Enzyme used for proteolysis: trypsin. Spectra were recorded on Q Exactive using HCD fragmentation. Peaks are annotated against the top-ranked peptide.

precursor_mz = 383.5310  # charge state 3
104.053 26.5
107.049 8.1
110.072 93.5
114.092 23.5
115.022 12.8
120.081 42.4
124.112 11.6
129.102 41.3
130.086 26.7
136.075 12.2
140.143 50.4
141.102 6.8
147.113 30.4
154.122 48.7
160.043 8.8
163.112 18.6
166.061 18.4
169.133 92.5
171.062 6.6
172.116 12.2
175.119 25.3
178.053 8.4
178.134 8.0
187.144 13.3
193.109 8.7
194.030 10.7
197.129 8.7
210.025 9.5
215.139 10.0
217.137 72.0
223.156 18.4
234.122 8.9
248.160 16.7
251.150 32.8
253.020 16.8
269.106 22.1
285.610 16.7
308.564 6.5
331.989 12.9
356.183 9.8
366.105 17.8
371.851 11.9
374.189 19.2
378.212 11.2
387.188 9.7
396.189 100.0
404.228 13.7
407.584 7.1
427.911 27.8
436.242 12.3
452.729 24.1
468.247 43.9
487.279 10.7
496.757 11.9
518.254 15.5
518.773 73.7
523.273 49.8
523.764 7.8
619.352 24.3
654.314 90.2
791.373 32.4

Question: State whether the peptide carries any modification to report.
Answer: The answer is no.

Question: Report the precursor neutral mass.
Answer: 1147.571 Da, found by subtracting 1.00728 from the m/z and multiplying the difference by 3.

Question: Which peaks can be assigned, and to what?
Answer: 104.053 = immonium M | 110.072 = immonium H | 129.102 = y1-18 | 130.086 = y1-17 | 147.113 = y1 | 217.137 = a2 | 248.160 = y2 | 387.188 = y7-18^2+ | 396.189 = y7^2+ | 436.242 = y4 | 452.729 = y8^2+ | 518.254 = y9^2+ | 523.273 = y5 | 654.314 = y6 | 791.373 = y7

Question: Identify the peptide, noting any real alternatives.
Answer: LMLHMSTSTK - 99%

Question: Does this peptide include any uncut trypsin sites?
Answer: No missed sites.